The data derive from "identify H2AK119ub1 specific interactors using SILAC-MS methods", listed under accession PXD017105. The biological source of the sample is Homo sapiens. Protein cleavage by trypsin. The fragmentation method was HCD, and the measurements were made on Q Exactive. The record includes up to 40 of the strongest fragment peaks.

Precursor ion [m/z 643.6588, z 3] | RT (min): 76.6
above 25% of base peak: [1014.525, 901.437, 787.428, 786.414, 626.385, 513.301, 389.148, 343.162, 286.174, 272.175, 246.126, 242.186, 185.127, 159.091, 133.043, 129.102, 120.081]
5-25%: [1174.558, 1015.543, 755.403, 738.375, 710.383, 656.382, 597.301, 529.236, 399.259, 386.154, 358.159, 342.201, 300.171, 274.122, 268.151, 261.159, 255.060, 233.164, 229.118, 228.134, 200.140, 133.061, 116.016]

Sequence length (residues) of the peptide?
15 residues.

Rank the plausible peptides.
WLNDLLC(cam)LDC(cam)LNITR(+10)
Certainty: almost certain

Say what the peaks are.
133.043,immonium C(cam)
901.437,y7
513.301,y4
786.414,y6
626.385,y5
246.126,internal-LC(cam)-CO
343.162,internal-LND
185.127,y1
389.148,internal-C(cam)LD
1014.525,y8
286.174,y2
159.091,immonium W
272.175,a2
529.236,b4
399.259,y3
274.122,internal-LC(cam)
1174.558,y9
229.118,internal-DL
300.171,b2
200.140,internal-LN-CO
755.403,b6
228.134,internal-LN
342.201,internal-DLL
738.375,b6-NH3

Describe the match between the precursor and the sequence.
Against the calculated m/z of 643.6581, the error is +1.1 ppm.

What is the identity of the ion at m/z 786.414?
It is y6 at m/z 786.414: the last 6 residues (CLNITR), charge 1+.